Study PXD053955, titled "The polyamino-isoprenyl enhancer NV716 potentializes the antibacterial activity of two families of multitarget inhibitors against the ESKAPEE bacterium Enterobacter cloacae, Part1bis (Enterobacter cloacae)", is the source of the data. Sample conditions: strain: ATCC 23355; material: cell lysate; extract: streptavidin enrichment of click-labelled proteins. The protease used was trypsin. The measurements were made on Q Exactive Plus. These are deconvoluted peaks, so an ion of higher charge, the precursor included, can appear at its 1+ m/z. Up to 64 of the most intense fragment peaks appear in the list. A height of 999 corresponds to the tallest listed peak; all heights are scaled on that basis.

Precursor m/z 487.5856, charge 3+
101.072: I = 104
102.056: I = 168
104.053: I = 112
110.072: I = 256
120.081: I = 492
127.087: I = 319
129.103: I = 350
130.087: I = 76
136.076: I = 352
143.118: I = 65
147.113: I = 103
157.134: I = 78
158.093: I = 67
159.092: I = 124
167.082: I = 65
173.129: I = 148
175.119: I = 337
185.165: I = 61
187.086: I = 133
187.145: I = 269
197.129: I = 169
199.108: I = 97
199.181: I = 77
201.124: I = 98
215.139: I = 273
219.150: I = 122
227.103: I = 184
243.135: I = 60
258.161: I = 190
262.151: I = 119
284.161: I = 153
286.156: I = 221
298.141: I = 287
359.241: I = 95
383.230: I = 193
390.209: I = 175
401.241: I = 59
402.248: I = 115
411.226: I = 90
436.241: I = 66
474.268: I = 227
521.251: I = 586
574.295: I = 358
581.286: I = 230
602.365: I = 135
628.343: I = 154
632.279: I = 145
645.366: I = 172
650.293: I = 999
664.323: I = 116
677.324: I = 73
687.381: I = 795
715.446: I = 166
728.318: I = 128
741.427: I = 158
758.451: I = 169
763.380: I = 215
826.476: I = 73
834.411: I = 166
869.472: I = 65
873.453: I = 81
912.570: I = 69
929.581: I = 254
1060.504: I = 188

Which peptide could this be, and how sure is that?
ISTVPEAIEMQSR
Estimated confidence: 0.99

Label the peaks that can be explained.
101.072 = Imm-Q; 102.056 = Imm-E; 104.053 = Imm-M; 158.093 = y1-NH3; 173.129 = a2; 175.119 = y1; 201.124 = b2; 262.151 = y2; 284.161 = b3-H2O; 298.141 = PEA internal; 383.230 = b4-H2O; 390.209 = y3; 401.241 = b4; 411.226 = PEAI internal; 521.251 = y4; 632.279 = y5-H2O; 650.293 = y5; 763.380 = y6; 834.411 = y7; 1060.504 = y9

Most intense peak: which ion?
Ion y5 is the peak at m/z 650.293: the last 5 residues (EMQSR), charge 1+.

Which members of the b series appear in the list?
b2 and b4.

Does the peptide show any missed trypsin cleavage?
Count: 0.